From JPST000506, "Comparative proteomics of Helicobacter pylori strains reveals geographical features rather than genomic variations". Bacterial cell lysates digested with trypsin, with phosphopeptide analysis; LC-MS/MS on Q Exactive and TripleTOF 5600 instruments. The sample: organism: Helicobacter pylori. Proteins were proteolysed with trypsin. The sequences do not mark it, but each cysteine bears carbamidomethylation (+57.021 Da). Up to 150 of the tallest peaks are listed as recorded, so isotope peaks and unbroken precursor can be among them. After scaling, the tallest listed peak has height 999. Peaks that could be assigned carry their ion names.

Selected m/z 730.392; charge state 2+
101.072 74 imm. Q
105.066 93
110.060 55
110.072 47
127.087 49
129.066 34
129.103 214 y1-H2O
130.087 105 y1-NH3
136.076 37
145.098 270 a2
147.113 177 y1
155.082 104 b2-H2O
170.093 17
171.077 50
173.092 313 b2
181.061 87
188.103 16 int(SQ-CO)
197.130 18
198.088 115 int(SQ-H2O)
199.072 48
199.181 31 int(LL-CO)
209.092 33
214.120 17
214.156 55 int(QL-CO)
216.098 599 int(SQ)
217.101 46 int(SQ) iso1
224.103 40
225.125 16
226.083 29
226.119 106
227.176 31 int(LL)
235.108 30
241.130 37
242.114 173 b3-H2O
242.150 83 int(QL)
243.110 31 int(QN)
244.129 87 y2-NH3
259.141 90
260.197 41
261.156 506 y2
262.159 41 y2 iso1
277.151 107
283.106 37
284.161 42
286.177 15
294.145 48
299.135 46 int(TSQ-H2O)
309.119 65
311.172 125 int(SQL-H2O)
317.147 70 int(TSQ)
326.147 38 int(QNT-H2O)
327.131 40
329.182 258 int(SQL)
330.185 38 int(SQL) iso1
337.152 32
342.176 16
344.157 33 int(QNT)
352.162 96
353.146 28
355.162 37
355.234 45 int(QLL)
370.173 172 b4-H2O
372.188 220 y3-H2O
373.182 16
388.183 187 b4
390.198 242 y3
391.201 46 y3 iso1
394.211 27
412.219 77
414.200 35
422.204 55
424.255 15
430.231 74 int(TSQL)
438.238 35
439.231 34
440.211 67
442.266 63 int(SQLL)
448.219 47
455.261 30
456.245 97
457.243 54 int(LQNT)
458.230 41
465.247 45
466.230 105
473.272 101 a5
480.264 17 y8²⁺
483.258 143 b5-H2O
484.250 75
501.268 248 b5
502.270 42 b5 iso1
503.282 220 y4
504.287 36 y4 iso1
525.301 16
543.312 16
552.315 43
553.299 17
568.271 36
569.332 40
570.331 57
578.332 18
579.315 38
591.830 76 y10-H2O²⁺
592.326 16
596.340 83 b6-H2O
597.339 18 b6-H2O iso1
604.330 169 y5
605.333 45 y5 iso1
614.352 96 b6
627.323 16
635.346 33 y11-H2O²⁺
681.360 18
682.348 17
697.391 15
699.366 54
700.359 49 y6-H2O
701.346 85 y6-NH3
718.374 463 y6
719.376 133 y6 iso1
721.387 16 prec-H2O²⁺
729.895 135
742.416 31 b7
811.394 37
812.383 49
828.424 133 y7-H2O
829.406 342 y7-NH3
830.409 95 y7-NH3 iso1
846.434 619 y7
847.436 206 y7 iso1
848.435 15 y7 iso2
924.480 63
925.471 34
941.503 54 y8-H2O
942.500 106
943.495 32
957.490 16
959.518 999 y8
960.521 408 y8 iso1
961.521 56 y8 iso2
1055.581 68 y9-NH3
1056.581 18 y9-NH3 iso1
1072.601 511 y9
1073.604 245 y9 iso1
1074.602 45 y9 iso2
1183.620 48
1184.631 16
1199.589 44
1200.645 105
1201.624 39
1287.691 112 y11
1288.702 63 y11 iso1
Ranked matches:
1. ATSQLLQNTLENK: likely, 65%
2. ATSQLIQNTLENK: unlikely, 35%
Leucine and isoleucine cannot be told apart here.
Neutral mass: 1458.769 Da